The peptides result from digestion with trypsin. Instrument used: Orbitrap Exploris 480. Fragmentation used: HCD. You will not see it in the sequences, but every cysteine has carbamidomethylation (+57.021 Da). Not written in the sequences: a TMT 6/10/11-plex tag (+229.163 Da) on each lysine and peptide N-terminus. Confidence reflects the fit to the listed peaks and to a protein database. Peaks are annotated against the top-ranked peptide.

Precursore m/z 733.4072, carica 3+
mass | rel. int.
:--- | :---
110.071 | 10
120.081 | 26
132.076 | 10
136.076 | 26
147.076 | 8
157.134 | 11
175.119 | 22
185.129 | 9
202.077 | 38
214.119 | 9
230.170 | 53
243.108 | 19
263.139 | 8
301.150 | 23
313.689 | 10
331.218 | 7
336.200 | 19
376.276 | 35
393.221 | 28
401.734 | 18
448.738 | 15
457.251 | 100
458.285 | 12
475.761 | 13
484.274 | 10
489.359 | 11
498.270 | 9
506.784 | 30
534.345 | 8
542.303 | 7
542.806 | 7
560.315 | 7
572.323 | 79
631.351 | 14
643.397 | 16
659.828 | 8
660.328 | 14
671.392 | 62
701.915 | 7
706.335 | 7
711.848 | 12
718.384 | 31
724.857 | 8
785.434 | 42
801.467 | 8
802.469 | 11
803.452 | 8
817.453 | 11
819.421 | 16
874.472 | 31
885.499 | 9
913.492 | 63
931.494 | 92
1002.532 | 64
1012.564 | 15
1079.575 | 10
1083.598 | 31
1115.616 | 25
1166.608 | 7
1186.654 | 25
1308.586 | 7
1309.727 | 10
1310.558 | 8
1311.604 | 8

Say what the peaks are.
y1 +R (175.119); y5 (560.315); y6 +A (631.351); y7 +S (718.384); y8 +V (817.453); y9 +G (874.472); y10 +G (931.494); y11 +A (1002.532); y12 +I (1115.616); y13 +A (1186.654); b2 +DL (458.285); b3 +N (572.323); b4 +V (671.392); b5 +N (785.434); b6 +Q (913.492); b7 +V (1012.564); b8 +A (1083.598); y5-H2O (542.303); y10-H2O++ (457.251); a4 (643.397); a6 (885.499); AI-CO internal (157.134); AI internal (185.129); NV internal (214.119); NQ internal (243.108); GGVS internal (301.150); tag ion (230.170)

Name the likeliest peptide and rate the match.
{"DLNVNQVAIAGGVSANSALR": "confident, 99%"}